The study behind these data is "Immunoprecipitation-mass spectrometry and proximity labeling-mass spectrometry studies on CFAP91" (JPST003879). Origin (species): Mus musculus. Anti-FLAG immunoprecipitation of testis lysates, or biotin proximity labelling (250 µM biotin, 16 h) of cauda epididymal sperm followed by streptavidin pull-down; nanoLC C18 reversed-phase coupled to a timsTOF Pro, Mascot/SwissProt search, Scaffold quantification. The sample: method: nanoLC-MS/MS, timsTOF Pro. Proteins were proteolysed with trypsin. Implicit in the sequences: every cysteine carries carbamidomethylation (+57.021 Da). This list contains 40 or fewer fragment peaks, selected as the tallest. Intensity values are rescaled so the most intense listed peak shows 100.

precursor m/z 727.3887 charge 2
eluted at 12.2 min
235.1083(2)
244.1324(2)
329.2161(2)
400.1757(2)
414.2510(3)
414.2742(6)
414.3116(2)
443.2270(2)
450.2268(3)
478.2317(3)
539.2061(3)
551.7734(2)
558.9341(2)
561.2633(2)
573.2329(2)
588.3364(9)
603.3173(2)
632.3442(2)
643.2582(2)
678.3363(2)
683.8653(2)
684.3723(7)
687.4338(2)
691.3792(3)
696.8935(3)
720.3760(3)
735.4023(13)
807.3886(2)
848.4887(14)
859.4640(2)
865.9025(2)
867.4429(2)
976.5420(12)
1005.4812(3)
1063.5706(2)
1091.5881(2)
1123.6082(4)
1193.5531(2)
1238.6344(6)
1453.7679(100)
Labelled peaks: 414.2742 [y4], 588.3364 [y6], 735.4023 [y7], 848.4887 [y8], 976.5420 [y9], 1123.6082 [y10], 1238.6344 [y11], 683.8653 [y12 2+], 478.2317 [b4], 1453.7679 [precursor]
Shortlist: {"SKDFQLFSSPLGK": "very strong, 99%"}
Modifications: none
Formula: C67H104N16O20
Calculated monoisotopic mass: 1452.7613 Da
Error: +1.1 ppm
Bonds covered: 8 of 12
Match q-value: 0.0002